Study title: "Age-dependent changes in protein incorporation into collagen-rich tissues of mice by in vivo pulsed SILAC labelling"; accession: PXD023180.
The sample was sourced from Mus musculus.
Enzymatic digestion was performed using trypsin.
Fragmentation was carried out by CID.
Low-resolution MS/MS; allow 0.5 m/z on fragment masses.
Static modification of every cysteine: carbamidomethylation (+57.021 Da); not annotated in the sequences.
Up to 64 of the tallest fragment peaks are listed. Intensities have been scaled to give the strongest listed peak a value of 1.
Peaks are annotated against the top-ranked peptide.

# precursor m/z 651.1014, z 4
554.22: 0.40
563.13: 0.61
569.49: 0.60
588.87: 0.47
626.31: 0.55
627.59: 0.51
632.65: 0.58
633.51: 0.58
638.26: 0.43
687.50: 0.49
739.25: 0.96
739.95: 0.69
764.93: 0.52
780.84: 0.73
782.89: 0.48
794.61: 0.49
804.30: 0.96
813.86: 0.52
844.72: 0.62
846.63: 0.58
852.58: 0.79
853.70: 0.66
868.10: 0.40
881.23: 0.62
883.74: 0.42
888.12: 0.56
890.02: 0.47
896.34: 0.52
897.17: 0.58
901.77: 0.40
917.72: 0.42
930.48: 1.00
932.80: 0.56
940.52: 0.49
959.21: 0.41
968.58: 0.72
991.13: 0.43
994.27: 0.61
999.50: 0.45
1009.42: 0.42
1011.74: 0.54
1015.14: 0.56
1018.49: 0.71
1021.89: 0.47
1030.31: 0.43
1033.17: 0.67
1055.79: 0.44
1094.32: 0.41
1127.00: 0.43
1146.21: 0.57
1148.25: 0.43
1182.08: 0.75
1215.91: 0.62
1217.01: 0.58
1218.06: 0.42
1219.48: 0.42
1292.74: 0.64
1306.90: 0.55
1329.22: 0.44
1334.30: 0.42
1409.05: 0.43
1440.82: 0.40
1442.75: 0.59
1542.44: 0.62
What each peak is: y5 = 554.22, y15(2+) = 804.30, y21(2+) = 1127.00, b8 = 896.34, b17(2+) = 932.80
Peptide: VIHDNFGIVEGLMTTVHAITATQK[+6.0201], probability 50%